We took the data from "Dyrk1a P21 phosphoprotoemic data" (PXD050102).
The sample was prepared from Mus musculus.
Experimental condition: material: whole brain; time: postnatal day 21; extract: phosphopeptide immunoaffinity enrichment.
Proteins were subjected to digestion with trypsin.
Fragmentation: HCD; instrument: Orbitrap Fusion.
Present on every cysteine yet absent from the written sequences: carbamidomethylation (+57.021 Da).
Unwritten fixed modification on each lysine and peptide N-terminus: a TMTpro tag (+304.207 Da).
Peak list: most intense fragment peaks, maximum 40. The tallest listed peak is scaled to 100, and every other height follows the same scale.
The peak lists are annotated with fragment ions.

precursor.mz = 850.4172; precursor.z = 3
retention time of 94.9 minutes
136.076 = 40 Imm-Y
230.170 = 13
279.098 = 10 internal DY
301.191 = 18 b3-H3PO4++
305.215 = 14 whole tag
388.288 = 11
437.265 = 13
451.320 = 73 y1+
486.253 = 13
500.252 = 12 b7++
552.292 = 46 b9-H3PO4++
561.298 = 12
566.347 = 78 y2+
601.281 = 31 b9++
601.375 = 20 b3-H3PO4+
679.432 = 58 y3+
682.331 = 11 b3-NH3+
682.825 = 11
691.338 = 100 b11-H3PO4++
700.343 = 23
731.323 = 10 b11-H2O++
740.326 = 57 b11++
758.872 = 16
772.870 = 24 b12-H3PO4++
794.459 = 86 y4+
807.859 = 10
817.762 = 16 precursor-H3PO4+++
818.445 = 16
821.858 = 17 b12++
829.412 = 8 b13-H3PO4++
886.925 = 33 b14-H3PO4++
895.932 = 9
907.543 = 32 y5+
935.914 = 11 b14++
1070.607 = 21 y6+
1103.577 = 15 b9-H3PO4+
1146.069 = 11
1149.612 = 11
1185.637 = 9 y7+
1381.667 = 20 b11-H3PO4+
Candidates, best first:
1) RAS[+79.9663]GSGVSDYDYLDLDK [strong]
Calculated mass: 2548.2344 Da
Precursor error: -1.8 ppm
Organism: Mus musculus